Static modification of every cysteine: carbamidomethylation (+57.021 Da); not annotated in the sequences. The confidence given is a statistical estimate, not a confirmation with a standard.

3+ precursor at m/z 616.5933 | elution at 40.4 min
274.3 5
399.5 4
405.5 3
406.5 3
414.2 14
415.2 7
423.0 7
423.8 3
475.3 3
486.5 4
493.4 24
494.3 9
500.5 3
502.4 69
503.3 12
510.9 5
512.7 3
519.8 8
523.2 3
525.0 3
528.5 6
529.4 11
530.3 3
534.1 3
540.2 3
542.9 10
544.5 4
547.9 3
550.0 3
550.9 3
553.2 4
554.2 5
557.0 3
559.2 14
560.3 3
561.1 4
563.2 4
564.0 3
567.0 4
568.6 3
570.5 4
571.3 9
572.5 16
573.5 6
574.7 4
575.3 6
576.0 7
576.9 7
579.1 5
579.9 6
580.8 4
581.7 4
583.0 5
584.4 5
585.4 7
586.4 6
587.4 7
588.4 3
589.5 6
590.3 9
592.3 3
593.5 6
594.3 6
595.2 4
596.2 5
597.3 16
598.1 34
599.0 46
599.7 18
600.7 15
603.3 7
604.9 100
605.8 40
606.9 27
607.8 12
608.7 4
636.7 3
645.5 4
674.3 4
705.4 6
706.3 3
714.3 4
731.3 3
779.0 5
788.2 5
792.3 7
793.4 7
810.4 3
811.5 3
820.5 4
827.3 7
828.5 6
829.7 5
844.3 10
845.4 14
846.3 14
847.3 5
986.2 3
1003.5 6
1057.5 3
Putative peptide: CLGNNN[Deamidated]GNPNSDDNSVR, probability 0.30; else CLGNN[Deamidated]NGNPNSDDNSVR, probability 0.30; else CLGN[Deamidated]NNGNPNSDDNSVR, probability 0.30
The doubt is over which residue is modified.
Protein match: VWFD domain-containing protein (A0A516EZ46); Position in protein: 85-101; Protein's organism: Amphora coffeiformis
Labelled peaks, assuming the first:
mz,ion
414.2,b8-18^2+
475.3,y4
493.4,y9-18^2+
502.4,y9^2+
559.2,b5
560.3,b5 isotope
572.5,b11^2+
590.3,y5
674.3,b6
705.4,y6
706.3,y6 isotope
731.3,b7
792.3,y7
844.3,y16^2+
845.4,b8
1003.5,y9

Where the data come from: This sample is of Amphora coffeiformis origin. Sample conditions: material: adhesive trail material. The peptides result from digestion with trypsin. Dissociation method: CID. Low-resolution MS/MS; allow 0.5 m/z on fragment masses.